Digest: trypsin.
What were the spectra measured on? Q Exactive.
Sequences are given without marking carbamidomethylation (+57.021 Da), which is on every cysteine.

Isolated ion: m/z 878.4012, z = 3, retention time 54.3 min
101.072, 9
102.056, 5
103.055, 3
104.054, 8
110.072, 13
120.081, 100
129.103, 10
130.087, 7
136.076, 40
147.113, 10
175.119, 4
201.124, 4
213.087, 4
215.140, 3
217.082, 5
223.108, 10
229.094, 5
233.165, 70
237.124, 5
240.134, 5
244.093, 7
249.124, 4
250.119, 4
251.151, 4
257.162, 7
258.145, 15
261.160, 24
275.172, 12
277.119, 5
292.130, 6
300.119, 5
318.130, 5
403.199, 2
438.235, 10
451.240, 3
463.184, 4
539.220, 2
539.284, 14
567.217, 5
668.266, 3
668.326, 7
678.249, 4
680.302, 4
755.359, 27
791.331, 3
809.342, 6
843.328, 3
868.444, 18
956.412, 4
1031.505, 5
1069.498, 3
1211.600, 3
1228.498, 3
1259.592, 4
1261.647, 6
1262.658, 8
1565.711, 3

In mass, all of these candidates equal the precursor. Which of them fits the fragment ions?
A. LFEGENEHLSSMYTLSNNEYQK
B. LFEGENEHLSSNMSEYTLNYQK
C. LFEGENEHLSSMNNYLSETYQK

LFEGENEHLSSMNNYLSETYQK (C). Matched ions (b and y): 7 for A, 6 for B and 12 for C.

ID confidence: 99%
Ion assignments: {"imm(Q)": 101.072, "imm(E)": 102.056, "imm(M)": 104.054, "imm(H)": 110.072, "imm(F)": 120.081, "y1-18": 129.103, "y1-17": 130.087, "imm(Y)": 136.076, "y1": 147.113, "internal-LS": 201.124, "internal-SE": 217.082, "internal-NN": 229.094, "a2": 233.165, "internal-EN": 244.093, "internal-FE-28": 249.124, "internal-HL": 251.151, "y2-18": 257.162, "y2-17": 258.145, "b2": 261.160, "y2": 275.172, "internal-FE": 277.119, "internal-YQ": 292.130, "internal-SET-18": 300.119, "internal-SET": 318.130, "y3": 438.235, "internal-FEGE": 463.184, "y4": 539.284, "y5": 668.326, "y6": 755.359, "y7": 868.444, "b8": 956.412, "y8": 1031.505, "b9": 1069.498, "y10": 1259.592}